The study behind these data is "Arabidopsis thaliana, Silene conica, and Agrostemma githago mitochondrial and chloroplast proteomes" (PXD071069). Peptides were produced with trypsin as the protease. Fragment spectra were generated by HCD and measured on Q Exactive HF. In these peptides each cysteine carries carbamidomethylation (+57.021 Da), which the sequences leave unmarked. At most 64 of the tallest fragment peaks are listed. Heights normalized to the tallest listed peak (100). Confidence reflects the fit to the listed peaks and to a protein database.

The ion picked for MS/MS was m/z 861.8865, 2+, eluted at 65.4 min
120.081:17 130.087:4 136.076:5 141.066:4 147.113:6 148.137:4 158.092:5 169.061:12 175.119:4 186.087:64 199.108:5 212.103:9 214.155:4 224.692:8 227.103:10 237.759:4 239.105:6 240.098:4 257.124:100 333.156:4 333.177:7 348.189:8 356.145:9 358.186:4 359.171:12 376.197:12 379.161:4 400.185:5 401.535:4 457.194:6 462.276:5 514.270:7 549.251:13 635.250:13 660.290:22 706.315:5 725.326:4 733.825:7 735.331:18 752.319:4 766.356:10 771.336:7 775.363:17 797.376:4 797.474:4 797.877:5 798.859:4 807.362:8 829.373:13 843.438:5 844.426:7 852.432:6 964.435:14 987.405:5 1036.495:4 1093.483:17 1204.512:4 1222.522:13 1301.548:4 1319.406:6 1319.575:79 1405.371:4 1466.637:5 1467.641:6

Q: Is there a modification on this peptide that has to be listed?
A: No, none.

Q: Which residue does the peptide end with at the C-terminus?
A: That is lysine (K).

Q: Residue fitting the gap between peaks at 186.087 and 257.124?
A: The step is 71.037; alanine (A) has residue mass 71.037 and matches it.

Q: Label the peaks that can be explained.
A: y1 +K at 147.113, y3 +GE at 333.177, y5 +SE at 549.251, y6 +W at 735.331, y8 +TQ at 964.435, y9 +E at 1093.483, y10 +E at 1222.522, y11 +P at 1319.575, y11++ at 660.290, y12 +F at 1466.637, y12++ at 733.825, b2 +AN at 186.087, b3 +A at 257.124, y1-NH3 at 130.087, y10-H2O at 1204.512, b2-NH3 at 169.061, b3-NH3 at 240.098, a2 at 158.092, int(PE-CO) at 199.108, int(PE) at 227.103, int(NAF) at 333.156, int(PEE) at 356.145, int(PEET) at 457.194, int(PEETQW) at 771.336, immonium F at 120.081, y12 isotope at 1467.641

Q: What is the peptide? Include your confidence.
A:
1. ANAFPEETQWSEGEK: 99%

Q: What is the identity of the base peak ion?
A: m/z 257.124 represents b3, namely the first 3 residues (ANA), charge 1+.

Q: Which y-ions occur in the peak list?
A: y1, y3, y5, y6, y8, y9, y10, y11 and y12.

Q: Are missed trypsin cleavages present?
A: The peptide contains none.

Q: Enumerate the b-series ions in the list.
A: b2 and b3.